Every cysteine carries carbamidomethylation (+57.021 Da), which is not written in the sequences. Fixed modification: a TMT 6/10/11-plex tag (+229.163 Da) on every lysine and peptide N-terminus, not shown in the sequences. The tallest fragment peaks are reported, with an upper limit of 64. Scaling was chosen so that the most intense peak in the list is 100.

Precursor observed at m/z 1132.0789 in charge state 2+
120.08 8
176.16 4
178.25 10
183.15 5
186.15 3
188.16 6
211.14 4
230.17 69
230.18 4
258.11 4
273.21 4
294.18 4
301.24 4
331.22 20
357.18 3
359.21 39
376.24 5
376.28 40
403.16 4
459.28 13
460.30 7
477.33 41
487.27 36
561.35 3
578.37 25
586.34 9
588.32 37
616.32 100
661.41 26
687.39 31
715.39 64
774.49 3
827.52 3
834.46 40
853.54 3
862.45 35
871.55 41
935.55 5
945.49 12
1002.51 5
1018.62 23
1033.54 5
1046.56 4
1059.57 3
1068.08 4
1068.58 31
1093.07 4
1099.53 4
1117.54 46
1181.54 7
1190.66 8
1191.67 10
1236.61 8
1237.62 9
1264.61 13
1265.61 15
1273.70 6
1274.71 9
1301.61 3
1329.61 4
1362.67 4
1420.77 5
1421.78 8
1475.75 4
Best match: EQEVFM[+15.9949]GDFPLM[+15.9949]TTK
Match confidence: 99%
Close rivals: none found
Calculated monoisotopic mass: 2262.1318 Da; Precursor mass error: +5.1 ppm; Explained intensity: 83%; Cleavages seen: 10 of 14; Protein: DNA-directed RNA polymerase subunit beta (rpoB, B8G1V8); Position in protein: 106-120
Explained peaks: F immonium at 120.08 | int PL-CO at 183.15 | int PL at 211.14 | whole tag at 230.17 | int QE at 258.11 | a1 at 331.22 | int QEV at 357.18 | b1 at 359.21 | y1 at 376.28 | a2 at 459.28 | y2-NH3 at 460.30 | y2 at 477.33 | b2 at 487.27 | y3-NH3 at 561.35 | y3 at 578.37 | a3 at 588.32 | b3 at 616.32 | y4-CH4SO at 661.41 | a4 at 687.39 | b4 at 715.39 | y5-CH4SO at 774.49 | a5 at 834.46 | b5 at 862.45 | y6-CH4SO at 871.55 | y6 at 935.55 | b6-CH4SO at 945.49 | b7-CH4SO at 1002.51 | y7-CH4SO at 1018.62 | b8-CH4SO at 1117.54 | b8 at 1181.54 | y9-CH4SO at 1190.66 | y9-CH4SO iso1 at 1191.67 | b9-CH4SO at 1264.61 | b9-CH4SO iso1 at 1265.61

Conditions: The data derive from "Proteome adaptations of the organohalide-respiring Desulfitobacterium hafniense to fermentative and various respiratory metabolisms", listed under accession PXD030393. The sample was taken from Desulfitobacterium hafniense DCB-2. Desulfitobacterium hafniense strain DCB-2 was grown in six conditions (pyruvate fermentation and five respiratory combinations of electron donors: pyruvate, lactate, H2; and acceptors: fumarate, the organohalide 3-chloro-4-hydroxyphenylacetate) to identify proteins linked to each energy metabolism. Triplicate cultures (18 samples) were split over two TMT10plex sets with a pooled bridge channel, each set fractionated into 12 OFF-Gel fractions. Experimental condition: strain: DCB-2; material: cells; extract: OFF-Gel peptide fraction; fraction: 01. The protease here was trypsin. Fragment spectra were generated by HCD and measured on Orbitrap Fusion Lumos.